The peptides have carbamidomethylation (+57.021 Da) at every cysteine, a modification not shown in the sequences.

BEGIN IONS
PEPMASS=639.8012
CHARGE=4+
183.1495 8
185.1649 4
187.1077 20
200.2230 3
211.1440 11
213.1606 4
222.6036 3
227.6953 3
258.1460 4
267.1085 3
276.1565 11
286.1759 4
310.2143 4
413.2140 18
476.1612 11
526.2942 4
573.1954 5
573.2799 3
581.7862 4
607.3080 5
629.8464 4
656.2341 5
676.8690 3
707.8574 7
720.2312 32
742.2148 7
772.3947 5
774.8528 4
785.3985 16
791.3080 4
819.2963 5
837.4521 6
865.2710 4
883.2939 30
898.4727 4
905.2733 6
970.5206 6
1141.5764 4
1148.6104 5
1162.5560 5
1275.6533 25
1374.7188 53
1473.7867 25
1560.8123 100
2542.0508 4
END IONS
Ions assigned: no assignments
Top hit: no confident match
Precursor neutral mass: 2555.176 Da

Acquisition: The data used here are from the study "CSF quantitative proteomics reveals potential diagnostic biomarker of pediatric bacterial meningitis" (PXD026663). organism=Homo sapiens. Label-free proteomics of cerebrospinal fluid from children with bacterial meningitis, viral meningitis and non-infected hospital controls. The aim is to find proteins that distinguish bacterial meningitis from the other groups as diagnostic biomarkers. The sample: material: cerebrospinal fluid. Enzyme used for proteolysis: trypsin. Instrument = Q Exactive. Peaks come from MaxQuant's processed lists, in which most multiply charged fragments are given as 1+.